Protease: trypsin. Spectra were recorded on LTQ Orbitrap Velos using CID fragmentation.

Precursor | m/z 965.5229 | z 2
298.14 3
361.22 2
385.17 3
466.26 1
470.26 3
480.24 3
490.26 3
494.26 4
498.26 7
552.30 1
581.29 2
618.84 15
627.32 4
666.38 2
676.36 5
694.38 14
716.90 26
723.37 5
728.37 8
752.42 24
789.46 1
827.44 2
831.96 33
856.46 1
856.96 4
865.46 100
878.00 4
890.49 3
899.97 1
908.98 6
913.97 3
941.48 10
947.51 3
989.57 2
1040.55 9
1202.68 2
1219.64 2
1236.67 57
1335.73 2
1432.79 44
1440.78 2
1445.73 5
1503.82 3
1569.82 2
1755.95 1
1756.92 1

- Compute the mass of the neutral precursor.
  The expression (m/z − 1.00728) × 2 evaluates to 1929.031 Da.

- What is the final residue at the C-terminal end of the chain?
  Arginine (R)

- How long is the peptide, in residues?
  Residues: 18.

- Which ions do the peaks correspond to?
  361.22 is y3 | 490.26 is y4 | 627.32 is y5 | 728.37 is y6 | 827.44 is y7 | 941.48 is y8 | 1040.55 is y9 | 1236.67 is y11 | 618.84 is y11^2 | 1335.73 is y12 | 1432.79 is y13 | 716.90 is y13^2 | 1503.82 is y14 | 752.42 is y14^2 | 865.46 is y16^2 | 908.98 is y17^2 | 498.26 is b5 | 694.38 is b7 | 890.49 is b9 | 989.57 is b10 | 1202.68 is b12 | 1440.78 is b14 | 1569.82 is b15 | 1219.64 is y11-NH3 | 856.46 is y16-H2O^2 | 856.96 is y16-NH3^2 | 899.97 is y17-H2O^2 | 480.24 is b5-H2O | 676.36 is b7-H2O | 470.26 is a5 | 666.38 is a7 | 298.14 is internal PEA | 385.17 is internal SPEA | 494.26 is internal PEAPV

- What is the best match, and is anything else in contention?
  1. ISPEAPVPVVNVTHESVR (99%)

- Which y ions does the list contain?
  y3, y4, y5, y6, y7, y8, y9, y11, y12, y13, y14, y16 and y17.

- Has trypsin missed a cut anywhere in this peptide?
  No missed cleavages.

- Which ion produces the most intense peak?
  The peak at m/z 865.46 is the ion y16^2, which here means the last 16 residues (PEAPVPVVNVTHESVR), charge 2+.

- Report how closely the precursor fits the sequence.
  The m/z should be 965.5233 in theory, so the error is -0.4 ppm.